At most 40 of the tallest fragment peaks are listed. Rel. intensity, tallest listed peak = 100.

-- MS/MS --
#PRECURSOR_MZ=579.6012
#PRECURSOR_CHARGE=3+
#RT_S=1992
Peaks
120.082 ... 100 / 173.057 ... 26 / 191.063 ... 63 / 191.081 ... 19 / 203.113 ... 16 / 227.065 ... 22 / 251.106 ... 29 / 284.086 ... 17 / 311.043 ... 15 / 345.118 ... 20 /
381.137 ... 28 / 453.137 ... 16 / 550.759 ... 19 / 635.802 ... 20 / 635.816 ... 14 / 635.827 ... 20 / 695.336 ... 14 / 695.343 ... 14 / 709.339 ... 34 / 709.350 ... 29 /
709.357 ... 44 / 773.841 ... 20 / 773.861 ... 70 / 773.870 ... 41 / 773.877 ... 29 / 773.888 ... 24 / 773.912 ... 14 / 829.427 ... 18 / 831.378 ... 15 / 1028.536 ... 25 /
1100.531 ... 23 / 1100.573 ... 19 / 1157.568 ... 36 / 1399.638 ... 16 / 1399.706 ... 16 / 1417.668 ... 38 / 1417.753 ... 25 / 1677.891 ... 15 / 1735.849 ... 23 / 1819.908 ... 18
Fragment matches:
mz,ion
191.063,y2 +DG
1100.531,b8
550.759,b8++
635.816,b10++ +IG
1417.668,b11 +F
709.350,b11++
773.870,b12++ +E
831.378,b13++ +D
173.057,y2-H2O
1399.706,b11-H2O
251.106,a2
120.082,imm F
Candidate peptides:
1. DYRKFFQDIGFEDG | 0.90
Modified residues: none; Elemental formula: C80H109N19O25; Monoisotopic mass: 1735.7842 Da; Precursor error: -1.4 ppm; Explained intensity: 39%; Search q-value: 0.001; From protein: Lysosomal phospholipase A and acyltransferase (PLA2G15, Q8NCC3); Residues the ladder does not order: D1-D8, I9-G10

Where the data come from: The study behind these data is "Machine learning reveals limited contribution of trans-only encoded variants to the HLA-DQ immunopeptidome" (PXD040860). The analysed material came from Homo sapiens. Conditions of this sample: run type: fraction series; strain: IHW09004; material: HLA-homozygous B lymphoblastoid cells; medium: RPMI with 15% fetal bovine serum and sodium pyruvate; extract: HLA-DQ-bound peptides (SPVL3 antibody affinity eluate); fraction: RP-HPLC fraction 24. Sample preparation did not include digestion with a protease. The instrument used was TripleTOF 5600.